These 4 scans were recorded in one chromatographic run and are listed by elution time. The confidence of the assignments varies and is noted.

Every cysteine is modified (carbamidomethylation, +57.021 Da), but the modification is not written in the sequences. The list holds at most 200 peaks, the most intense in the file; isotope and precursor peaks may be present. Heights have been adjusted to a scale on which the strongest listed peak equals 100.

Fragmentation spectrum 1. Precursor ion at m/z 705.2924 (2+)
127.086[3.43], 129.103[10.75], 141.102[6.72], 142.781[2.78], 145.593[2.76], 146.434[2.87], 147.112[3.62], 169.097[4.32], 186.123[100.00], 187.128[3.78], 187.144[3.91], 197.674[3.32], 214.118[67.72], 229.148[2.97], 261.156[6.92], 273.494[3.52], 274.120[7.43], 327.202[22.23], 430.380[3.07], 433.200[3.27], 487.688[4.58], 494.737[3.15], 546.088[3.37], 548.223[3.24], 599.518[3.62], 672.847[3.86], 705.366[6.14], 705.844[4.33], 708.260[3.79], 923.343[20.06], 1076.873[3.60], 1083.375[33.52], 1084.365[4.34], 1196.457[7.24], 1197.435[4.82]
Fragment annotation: 147.112 -> y1 +K | 261.156 -> y3 +GG | 433.200 -> y5 +GN(deam) | 548.223 -> y6 +D | 708.260 -> y7 +C | 923.343 -> y9 +SQ | 1083.375 -> y10 +C | 1196.457 -> y11 +I | 214.118 -> b2 +NV | 327.202 -> b3 +I | 129.103 -> y1-H2O | 186.123 -> a2 | 274.120 -> IC internal | 187.128 -> a2 iso1
Peptide call: NVICSQCDGN(deam)GGK
Assignment confidence: 95%
Monoisotopic mass: 1408.5711 Da | Cleavages seen: 8 of 12 | Precursor neutral mass: 1408.570 Da

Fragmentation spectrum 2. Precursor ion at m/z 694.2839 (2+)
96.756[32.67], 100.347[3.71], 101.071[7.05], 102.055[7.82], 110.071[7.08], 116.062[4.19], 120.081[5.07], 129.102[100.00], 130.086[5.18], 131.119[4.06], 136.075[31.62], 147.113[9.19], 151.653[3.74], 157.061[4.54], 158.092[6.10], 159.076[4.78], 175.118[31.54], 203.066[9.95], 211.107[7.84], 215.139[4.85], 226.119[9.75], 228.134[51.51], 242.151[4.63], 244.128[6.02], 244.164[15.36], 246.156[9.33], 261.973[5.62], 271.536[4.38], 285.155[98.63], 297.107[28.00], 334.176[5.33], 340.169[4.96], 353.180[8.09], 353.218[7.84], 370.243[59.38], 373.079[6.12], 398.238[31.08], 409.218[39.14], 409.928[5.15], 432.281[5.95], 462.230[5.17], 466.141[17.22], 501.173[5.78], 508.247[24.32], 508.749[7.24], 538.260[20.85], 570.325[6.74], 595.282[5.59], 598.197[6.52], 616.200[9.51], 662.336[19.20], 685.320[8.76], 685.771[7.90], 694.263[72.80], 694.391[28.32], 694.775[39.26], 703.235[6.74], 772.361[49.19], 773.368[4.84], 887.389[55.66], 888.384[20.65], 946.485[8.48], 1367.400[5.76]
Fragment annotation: 175.118 -> y1 +R | 246.156 -> y2 +A | 409.218 -> y3 +Y | 538.260 -> y4 +E | 685.320 -> y5 +F | 772.361 -> y6 +S | 887.389 -> y7 +D | 508.247 -> y8^2+ +K | 373.079 -> b3 +CN(-nh3)D | 501.173 -> b4 +K | 616.200 -> b5 +D | 703.235 -> b6 +S | 158.092 -> y1-NH3 | 598.197 -> b5-H2O | 685.771 -> parent-NH3^2+ | 102.055 -> imm. E | 120.081 -> imm. F | 136.075 -> imm. Y | 508.749 -> y8^2+ iso1 | 773.368 -> y6 iso1
Peptide call: CN(-nh3)DKDSFEYAR
Assignment confidence: 75%
Precursor neutral mass: 1386.553 Da

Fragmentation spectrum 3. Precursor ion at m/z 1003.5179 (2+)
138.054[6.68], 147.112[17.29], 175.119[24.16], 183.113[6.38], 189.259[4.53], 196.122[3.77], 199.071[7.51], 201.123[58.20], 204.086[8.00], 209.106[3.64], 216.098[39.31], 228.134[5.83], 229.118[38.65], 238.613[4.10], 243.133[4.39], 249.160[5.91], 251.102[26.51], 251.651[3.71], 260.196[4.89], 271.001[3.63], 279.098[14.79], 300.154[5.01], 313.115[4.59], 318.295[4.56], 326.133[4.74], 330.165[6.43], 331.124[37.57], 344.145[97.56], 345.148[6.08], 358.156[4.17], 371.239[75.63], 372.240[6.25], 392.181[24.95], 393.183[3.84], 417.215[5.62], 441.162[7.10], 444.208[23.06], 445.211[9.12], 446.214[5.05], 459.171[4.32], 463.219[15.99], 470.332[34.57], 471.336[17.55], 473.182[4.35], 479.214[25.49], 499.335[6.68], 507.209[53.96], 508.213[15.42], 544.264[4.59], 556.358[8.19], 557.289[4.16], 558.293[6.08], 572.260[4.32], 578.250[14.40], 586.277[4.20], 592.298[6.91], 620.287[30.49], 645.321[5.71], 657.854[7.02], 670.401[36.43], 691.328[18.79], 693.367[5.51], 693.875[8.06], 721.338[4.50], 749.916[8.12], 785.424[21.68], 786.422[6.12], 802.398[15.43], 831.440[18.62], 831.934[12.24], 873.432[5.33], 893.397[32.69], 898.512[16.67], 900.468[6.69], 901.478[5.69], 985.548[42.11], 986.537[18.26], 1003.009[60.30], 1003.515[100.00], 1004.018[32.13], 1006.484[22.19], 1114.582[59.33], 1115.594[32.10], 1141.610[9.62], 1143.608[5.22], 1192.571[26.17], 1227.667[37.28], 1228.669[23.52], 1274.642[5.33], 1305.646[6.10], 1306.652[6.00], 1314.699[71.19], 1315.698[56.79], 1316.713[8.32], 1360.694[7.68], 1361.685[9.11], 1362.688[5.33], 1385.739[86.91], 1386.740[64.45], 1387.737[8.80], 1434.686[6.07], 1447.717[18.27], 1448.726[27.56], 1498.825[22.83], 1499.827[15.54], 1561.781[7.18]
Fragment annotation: 175.119 -> y1 +R | 371.239 -> y3 +PV | 499.335 -> y4 +K | 556.358 -> y5 +G | 670.401 -> y6 +N | 785.424 -> y7 +D | 898.512 -> y8 +L | 985.548 -> y9 +S | 1114.582 -> y10 +E | 1227.667 -> y11 +L | 1314.699 -> y12 +S | 657.854 -> y12^2+ | 1385.739 -> y13 +A | 693.367 -> y13^2+ | 1498.825 -> y14 +L | 749.916 -> y14^2+ | 831.440 -> y15^2+ +Y | 229.118 -> b2 +DI | 344.145 -> b3 +D | 507.209 -> b4 +Y | 620.287 -> b5 +L | 691.328 -> b6 +A | 326.133 -> b3-H2O | 873.432 -> b8-H2O | 201.123 -> a2 | 479.214 -> a4 | 592.298 -> a5 | 1003.009 -> parent^2+ | 243.133 -> LE internal | 251.102 -> DY-CO internal | 279.098 -> DY internal | 330.165 -> SLE internal | 392.181 -> IDY internal | 463.219 -> DYLA internal | 345.148 -> b3 iso1 | 372.240 -> y3 iso1 | 393.183 -> IDY internal iso1 | 508.213 -> b4 iso1 | 786.422 -> y7 iso1 | 831.934 -> y15^2+ iso1 | 1003.515 -> parent^2+ iso1 | 1004.018 -> parent^2+ iso2 | 1115.594 -> y10 iso1 | 1228.669 -> y11 iso1 | 1315.698 -> y12 iso1 | 1386.740 -> y13 iso1 | 1387.737 -> y13 iso2 | 1499.827 -> y14 iso1
Peptide call: DIDYLASLESLDNGKPVR isolated at M+1
Assignment confidence: 99%
Monoisotopic mass: 2004.0164 Da | Cleavages seen: 15 of 17 | Precursor neutral mass: 2005.021 Da (M+1 peak)

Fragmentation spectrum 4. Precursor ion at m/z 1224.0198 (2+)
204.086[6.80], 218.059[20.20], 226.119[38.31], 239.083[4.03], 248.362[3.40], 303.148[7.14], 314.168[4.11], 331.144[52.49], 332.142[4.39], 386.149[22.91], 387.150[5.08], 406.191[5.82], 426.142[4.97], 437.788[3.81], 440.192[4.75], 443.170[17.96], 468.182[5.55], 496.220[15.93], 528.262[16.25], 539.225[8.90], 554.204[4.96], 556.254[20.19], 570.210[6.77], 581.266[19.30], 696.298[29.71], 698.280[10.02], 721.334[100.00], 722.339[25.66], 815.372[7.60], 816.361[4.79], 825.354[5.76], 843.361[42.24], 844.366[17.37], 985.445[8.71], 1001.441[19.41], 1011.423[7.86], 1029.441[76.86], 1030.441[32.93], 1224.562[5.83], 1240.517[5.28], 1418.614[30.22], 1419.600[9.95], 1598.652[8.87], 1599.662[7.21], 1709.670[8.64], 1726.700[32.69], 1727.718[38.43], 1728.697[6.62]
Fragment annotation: 496.220 -> y4 | 721.334 -> y6 +PQ | 1418.614 -> y13 | 468.182 -> b5 | 581.266 -> b6 +L | 696.298 -> b7 +D | 843.361 -> b8 +F | 1029.441 -> b9 +W | 1240.517 -> b11 +PN | 1598.652 -> b15 | 1726.700 -> b16 +Q | 825.354 -> b8-H2O | 1011.423 -> b9-H2O | 1709.670 -> b16-NH3 | 1001.441 -> a9 | 218.059 -> CG internal | 226.119 -> QP internal | 331.144 -> CGL internal | 386.149 -> PQC internal | 443.170 -> PQCG internal | 556.254 -> PQCGL internal | 570.210 -> PNGGED internal | 387.150 -> PQC internal iso1 | 722.339 -> y6 iso1 | 844.366 -> b8 iso1 | 1030.441 -> b9 iso1 | 1599.662 -> b15 iso1
Peptide call: DASGHLDFWPNGGEDQPQCGLF
Assignment confidence: 90%
Monoisotopic mass: 2446.0284 Da | Cleavages seen: 9 of 21 | Precursor neutral mass: 2446.025 Da | Peptide ends: one end was not made by the enzyme

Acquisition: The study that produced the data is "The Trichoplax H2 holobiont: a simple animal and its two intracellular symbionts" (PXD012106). The origin of the sample is Trichoplax sp. H2. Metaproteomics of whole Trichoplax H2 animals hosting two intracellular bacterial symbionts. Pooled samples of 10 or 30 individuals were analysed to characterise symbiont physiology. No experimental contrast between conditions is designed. Sample conditions: material: whole animals. The enzyme used for digestion was trypsin. Note that the data were acquired on Q Exactive with HCD fragmentation.